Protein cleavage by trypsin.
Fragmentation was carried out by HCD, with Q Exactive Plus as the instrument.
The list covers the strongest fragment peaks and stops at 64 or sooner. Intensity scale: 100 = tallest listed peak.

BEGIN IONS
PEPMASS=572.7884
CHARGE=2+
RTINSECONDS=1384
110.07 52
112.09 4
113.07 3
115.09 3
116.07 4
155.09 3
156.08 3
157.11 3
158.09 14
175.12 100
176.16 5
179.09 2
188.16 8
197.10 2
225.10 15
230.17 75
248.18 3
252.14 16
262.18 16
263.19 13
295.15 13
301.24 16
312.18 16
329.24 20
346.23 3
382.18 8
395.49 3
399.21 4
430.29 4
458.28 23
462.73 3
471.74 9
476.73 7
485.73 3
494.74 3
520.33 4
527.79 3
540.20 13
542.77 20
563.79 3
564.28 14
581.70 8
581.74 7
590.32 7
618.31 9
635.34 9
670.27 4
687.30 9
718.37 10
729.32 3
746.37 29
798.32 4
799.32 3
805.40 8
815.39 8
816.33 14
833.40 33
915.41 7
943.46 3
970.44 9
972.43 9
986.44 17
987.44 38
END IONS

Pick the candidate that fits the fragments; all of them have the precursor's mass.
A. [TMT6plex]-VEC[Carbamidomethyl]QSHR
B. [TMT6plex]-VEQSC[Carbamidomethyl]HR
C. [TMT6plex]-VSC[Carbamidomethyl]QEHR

Which one? A, [TMT6plex]-VEC[Carbamidomethyl]QSHR.

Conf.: near certain, 99%
Identified fragments: {"H immonium": 110.07, "R-NH3 immonium": 112.09, "y1-H2O": 157.11, "y1-NH3": 158.09, "y1": 175.12, "int(SH-CO)": 197.10, "int(SH)": 225.10, "tag ion": 230.17, "y2-NH3": 295.15, "a1": 301.24, "y2": 312.18, "b1": 329.24, "y3-NH3": 382.18, "y3": 399.21, "a2": 430.29, "b2": 458.28, "b6-H2O 2+": 476.73, "b6 2+": 485.73, "precursor-H2O 2+": 563.79, "precursor-NH3 2+": 564.28, "a3": 590.32, "b3": 618.31, "y5-NH3": 670.27, "y5": 687.30, "a4": 718.37, "b4": 746.37, "y6-H2O": 798.32, "y6-NH3": 799.32, "a5": 805.40, "b5-H2O": 815.39, "y6": 816.33, "b5": 833.40}